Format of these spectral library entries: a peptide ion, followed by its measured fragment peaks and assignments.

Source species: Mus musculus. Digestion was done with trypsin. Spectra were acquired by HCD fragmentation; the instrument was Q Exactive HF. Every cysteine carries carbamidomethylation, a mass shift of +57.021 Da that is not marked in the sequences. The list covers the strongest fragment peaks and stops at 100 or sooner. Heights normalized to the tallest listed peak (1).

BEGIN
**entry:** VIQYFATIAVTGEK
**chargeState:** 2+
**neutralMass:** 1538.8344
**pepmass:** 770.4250
n|mz|int|Ion
1|110.0717|0.186|
2|120.0809|0.417|F immonium
3|129.0658|0.072|
4|129.1023|0.627|y1-H2O
5|130.0863|0.072|y1-NH3
6|136.0757|0.246|Y immonium
7|147.1129|0.174|y1
8|157.0605|0.052|
9|169.0968|0.131|
10|173.1285|0.465|VT-CO internal
11|175.1185|0.288|
12|185.1649|0.980|a2
13|187.1078|0.167|
14|187.1436|0.064|TI-CO internal
15|199.0697|0.060|
16|201.1231|0.366|VT internal
17|213.1599|0.520|b2
18|214.1604|0.058|
19|215.1026|0.329|
20|215.1390|0.094|TI internal
21|227.1756|0.065|
22|229.1178|0.055|
23|240.1328|0.070|
24|242.1498|0.316|IQ internal
25|244.0927|0.076|
26|246.1236|0.114|
27|247.1068|0.142|
28|255.1444|0.106|
29|264.1337|0.273|QY-CO internal
30|270.1447|0.059|
31|272.0874|0.060|
32|272.1711|0.387|
33|274.1174|0.098|
34|283.1405|0.077|
35|284.1229|0.094|
36|292.1288|0.212|QY internal
37|303.9360|0.118|
38|303.9776|0.062|
39|311.1361|0.126|
40|320.1606|0.052|FAT internal
41|333.1768|0.175|y3
42|341.2183|0.733|b3
43|344.1472|0.059|
44|357.2126|0.076|ATIA internal
45|382.1752|0.064|YFA internal
46|405.2126|0.060|IQY internal
47|421.1884|0.059|
48|422.1709|0.158|
49|433.2079|0.108|
50|434.2230|0.465|y4
51|439.1960|0.174|QYF internal
52|476.2864|0.070|a4
53|486.2688|0.056|b4-H2O
54|490.2515|0.109|
55|492.2565|0.647|
56|493.2676|0.063|
57|504.2822|0.191|b4
58|533.2914|0.362|y5
59|576.2435|0.091|
60|578.2963|0.061|
61|590.2857|0.063|
62|594.2602|0.061|
63|604.3297|0.548|y6
64|607.2822|0.596|
65|649.3397|0.053|
66|654.8127|0.069|
67|655.3440|0.419|y12-H2O²⁺
68|689.3259|0.076|
69|717.4150|0.341|y7
70|718.8535|0.060|
71|720.3672|0.598|
72|748.3324|0.064|
73|775.3939|0.068|
74|778.3879|0.099|
75|791.3948|0.076|
76|818.4616|0.633|y8
77|833.4510|0.497|
78|839.4384|0.055|
79|841.4175|0.094|
80|847.4418|0.053|
81|871.4745|0.057|
82|874.7734|0.070|
83|875.1163|0.061|
84|889.3124|0.054|
85|889.4985|0.795|y9
86|940.4713|0.070|
87|980.5151|0.354|
88|997.0120|0.080|
89|1036.5697|1.000|y10
90|1037.5582|0.889|
91|1046.5515|0.077|
92|1152.5660|0.513|
93|1181.5981|0.063|
94|1199.6312|0.790|y11
95|1239.5876|0.195|
96|1310.6631|0.181|y12-NH3
97|1326.6443|0.152|
98|1327.6752|0.333|
99|1329.6685|0.054|
100|1441.6512|0.092|
END
Probability correct: 99%

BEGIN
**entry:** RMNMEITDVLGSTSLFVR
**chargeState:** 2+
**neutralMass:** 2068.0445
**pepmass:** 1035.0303
n|mz|int|Ion
1|147.1123|0.068|
2|157.1080|0.079|y1-H2O
3|157.7167|0.044|
4|159.0915|0.037|
5|175.1187|0.367|y1
6|185.1637|0.087|VL-CO internal
7|195.0882|0.035|
8|200.1404|0.054|
9|201.1230|0.044|SL internal
10|211.7827|0.093|
11|213.1592|0.052|VL internal
12|225.1226|0.038|
13|226.1200|0.056|
14|254.1483|0.045|
15|258.7413|0.089|
16|258.7726|0.068|
17|258.8244|0.089|
18|258.8655|0.065|
19|258.8977|0.077|
20|258.9942|0.079|
21|259.0219|0.060|
22|275.2077|0.060|
23|288.1501|0.043|b2
24|303.9400|0.063|
25|404.2308|0.095|y3-NH3
26|486.2552|0.039|
27|545.7604|0.041|b9²⁺
28|630.8138|0.054|b11²⁺
29|662.2767|0.124|b5
30|866.4641|0.066|y8
31|876.4056|0.046|b7
32|885.7393|0.055|
33|974.4016|0.091|b8-NH3
34|979.5551|0.082|y9
35|991.4344|0.995|b8
36|993.4279|0.088|
37|1011.4993|0.059|
38|1013.0176|0.137|
39|1013.5201|0.200|
40|1017.5056|0.092|
41|1020.0110|0.060|
42|1026.0233|0.175|precursor-H2O²⁺
43|1026.5172|1.000|precursor-NH3²⁺
44|1062.4991|0.057|a9
45|1078.6250|0.874|y10
46|1090.5062|0.120|b9
47|1095.5044|0.087|
48|1193.6482|0.057|y11
49|1203.5808|0.116|b10
50|1216.5891|0.062|
51|1294.6981|0.107|y12
52|1299.6279|0.094|
53|1407.7797|0.152|y13
54|1408.8011|0.093|
55|1413.6660|0.093|
56|1536.7827|0.068|
57|1648.7999|0.053|b15
58|1649.7671|0.072|
59|1795.8474|0.073|b16
60|1796.8831|0.050|
61|1866.9390|0.067|a17
62|1894.9507|0.105|b17
63|1895.9379|0.142|y17-NH3
64|1912.9468|0.062|y17
65|1913.9410|0.082|y17 isotope
END
Probability correct: 99%